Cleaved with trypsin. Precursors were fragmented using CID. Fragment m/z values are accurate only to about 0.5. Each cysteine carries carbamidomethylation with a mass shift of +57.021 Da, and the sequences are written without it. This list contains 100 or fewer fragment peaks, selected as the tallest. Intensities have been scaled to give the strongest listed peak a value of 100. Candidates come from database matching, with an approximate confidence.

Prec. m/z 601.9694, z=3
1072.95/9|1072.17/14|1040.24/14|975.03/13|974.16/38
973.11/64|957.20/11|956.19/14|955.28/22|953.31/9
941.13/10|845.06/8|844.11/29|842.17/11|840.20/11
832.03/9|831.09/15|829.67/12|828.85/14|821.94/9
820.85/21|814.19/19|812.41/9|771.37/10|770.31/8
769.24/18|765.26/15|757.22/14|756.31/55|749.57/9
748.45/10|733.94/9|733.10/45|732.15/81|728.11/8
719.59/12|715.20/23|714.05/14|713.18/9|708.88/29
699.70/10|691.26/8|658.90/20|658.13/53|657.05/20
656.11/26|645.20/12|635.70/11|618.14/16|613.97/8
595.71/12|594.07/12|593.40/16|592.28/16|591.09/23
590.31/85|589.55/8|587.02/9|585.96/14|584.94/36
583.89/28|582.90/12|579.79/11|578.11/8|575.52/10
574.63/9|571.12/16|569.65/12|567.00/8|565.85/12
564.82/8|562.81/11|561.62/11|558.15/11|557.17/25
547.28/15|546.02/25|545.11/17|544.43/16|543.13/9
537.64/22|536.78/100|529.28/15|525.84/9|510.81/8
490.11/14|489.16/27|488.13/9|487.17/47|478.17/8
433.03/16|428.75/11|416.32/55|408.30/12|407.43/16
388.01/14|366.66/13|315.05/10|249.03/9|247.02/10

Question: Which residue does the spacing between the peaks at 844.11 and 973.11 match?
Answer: The interval measures 129.00 and matches glutamate (E), residue mass 129.04.

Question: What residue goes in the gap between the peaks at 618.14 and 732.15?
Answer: A gap of 114.01 fits asparagine (N), residue mass 114.04.

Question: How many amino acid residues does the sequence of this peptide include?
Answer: Residue count: 15.

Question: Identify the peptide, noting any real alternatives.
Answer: NPAFLDWEVNETLQK (0.99)

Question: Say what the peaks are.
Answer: 388.01 [y3], 489.16 [y4], 618.14 [y5], 732.15 [y6], 416.32 [y7^2], 543.13 [b5], 844.11 [b7], 973.11 [b8], 487.17 [b8^2], 1072.17 [b9], 536.78 [b9^2], 708.88 [b12^2], 765.26 [b13^2], 478.17 [b8-H2O^2], 756.31 [b13-H2O^2], 658.13 [b6 or b11^2], 733.10 [y6 13C], 845.06 [b7 13C], 974.16 [b8 13C]

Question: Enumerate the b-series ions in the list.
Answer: b5, b7, b8, b9, b12 and b13.

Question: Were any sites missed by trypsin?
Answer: None.

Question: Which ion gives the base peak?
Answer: m/z 536.78 is assigned as b9^2, that is, the first 9 residues (NPAFLDWEV), charge 2+.

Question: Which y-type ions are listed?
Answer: y3, y4, y5, y6 and y7.